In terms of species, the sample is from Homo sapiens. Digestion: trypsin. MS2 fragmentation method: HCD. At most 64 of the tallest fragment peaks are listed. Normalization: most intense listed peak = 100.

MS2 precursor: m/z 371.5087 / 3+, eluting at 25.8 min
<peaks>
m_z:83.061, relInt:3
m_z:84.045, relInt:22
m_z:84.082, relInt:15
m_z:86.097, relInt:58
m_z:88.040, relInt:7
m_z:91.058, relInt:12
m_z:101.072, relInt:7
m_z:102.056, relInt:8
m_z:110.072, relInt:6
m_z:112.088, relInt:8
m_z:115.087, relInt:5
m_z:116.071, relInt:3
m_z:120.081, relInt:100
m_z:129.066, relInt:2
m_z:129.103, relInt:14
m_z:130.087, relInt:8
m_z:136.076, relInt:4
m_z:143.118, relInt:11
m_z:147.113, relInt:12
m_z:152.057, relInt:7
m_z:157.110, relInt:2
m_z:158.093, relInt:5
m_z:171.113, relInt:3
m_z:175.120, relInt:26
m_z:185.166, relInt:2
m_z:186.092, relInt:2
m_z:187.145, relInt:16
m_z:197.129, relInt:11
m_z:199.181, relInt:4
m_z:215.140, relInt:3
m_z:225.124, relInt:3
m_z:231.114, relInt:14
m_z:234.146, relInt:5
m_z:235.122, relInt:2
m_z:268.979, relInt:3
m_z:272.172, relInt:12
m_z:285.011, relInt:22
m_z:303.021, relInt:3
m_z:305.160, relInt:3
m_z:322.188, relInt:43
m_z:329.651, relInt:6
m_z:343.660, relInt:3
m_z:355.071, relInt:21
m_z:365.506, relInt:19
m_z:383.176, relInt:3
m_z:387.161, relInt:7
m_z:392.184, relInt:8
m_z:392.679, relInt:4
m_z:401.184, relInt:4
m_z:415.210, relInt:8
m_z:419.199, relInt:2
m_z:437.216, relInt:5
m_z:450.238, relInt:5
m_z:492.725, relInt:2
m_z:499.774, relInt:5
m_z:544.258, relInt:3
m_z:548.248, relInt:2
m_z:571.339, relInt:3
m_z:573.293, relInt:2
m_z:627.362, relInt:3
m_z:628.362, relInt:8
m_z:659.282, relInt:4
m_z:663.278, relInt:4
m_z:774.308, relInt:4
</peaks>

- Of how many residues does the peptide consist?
  8 residues long.

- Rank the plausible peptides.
  QFREDDFR - 0.99

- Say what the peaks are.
  imm E-18 84.05 | imm D 88.04 | a1 101.07 | imm E 102.06 | imm R-17 112.09 | imm F 120.08 | y1-18 157.11 | y1-17 158.09 | y1 175.12 | y2-17 305.16 | y2 322.19 | b5-18(2+) 329.65 | parent-18(3+) 365.51 | b6-18(2+) 387.16 | b3-17 415.21 | y6(2+) 419.20 | y3 437.22 | b4-17 544.26 | int. FRED 548.25 | b5-17 659.28 | y5-18 663.28 | b6-17 774.31

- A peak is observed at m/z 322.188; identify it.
  The peak at m/z 322.188 is the ion y2, which here means the last 2 residues (FR), charge 1+.